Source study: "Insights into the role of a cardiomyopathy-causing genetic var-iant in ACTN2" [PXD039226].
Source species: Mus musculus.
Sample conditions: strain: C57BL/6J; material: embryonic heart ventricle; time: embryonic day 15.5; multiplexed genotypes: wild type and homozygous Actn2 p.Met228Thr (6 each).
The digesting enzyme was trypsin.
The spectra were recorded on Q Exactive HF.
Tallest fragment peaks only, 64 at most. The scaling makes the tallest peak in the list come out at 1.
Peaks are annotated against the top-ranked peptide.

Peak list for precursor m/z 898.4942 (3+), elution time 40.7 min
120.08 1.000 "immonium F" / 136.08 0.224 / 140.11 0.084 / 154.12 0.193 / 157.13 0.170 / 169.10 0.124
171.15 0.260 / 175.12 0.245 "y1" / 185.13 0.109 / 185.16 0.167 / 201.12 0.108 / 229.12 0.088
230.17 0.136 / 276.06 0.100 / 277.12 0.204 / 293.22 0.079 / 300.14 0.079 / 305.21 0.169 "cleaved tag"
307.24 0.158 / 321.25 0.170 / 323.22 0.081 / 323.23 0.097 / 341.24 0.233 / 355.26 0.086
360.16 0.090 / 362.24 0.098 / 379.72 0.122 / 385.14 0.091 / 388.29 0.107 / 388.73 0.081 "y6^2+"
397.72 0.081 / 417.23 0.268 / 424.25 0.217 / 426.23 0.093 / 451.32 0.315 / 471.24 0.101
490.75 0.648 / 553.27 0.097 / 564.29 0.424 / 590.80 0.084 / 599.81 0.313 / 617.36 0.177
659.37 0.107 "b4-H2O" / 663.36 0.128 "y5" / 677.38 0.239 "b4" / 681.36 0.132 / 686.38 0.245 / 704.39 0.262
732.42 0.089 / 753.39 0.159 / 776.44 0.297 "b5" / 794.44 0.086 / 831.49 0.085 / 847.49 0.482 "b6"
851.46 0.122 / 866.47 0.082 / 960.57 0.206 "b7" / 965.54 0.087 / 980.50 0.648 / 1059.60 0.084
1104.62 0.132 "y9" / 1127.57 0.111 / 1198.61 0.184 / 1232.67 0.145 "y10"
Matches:
* (+304.21)-VDASVALLC(+57.02)DIQNTIINNLFR	fairly high, 90%
PTMs: a TMTpro tag on the N-terminus and carbamidomethylation on C9
Precursor error: +2.4 ppm
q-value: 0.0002
From protein: Short/branched chain specific acyl-CoA dehydrogenase, mitochondrial (Acadsb, Q9DBL1)
Order not fixed by the main ion series: V1-S4, L8-I11, N13-I15, N17-F20